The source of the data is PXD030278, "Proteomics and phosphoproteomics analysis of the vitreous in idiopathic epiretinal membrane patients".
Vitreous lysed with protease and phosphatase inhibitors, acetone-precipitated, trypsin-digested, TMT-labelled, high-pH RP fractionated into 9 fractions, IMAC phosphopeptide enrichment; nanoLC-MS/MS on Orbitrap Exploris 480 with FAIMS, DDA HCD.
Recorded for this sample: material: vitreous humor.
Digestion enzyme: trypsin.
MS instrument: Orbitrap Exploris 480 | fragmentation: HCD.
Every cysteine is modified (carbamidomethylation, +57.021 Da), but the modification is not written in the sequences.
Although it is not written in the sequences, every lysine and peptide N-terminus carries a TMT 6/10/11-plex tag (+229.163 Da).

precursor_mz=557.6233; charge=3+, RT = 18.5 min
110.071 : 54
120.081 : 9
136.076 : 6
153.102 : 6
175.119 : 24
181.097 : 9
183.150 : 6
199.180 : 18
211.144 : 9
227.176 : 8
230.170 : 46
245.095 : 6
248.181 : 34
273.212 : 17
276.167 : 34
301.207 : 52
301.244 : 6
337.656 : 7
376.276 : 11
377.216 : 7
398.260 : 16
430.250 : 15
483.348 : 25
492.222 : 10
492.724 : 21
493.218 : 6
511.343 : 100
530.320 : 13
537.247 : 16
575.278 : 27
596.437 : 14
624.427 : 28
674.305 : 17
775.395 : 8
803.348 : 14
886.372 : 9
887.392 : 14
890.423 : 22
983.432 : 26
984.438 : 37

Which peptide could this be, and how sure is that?
APLIPM[+15.9949]EHCTTR (confidence 99%)

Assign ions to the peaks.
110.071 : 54 immonium H
120.081 : 9 ?
136.076 : 6 ?
153.102 : 6 ?
175.119 : 24 y1
181.097 : 9 ?
183.150 : 6 int PL-CO
199.180 : 18 int LI-CO
211.144 : 9 int PL
227.176 : 8 int LI
230.170 : 46 cleaved tag
245.095 : 6 int PM[+15.9949]
248.181 : 34 ?
273.212 : 17 a1
276.167 : 34 y2
301.207 : 52 b1
301.244 : 6 ?
337.656 : 7 y5^2
376.276 : 11 ?
377.216 : 7 y3
398.260 : 16 b2
430.250 : 15 ?
483.348 : 25 a3
492.222 : 10 ?
492.724 : 21 ?
493.218 : 6 ?
511.343 : 100 b3
530.320 : 13 ?
537.247 : 16 y4
575.278 : 27 ?
596.437 : 14 a4
624.427 : 28 b4
674.305 : 17 y5
775.395 : 8 ?
803.348 : 14 y6
886.372 : 9 ?
887.392 : 14 ?
890.423 : 22 ?
983.432 : 26 y8-CH4SO
984.438 : 37 ?

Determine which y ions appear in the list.
y1, y2, y3, y4, y5 and y6.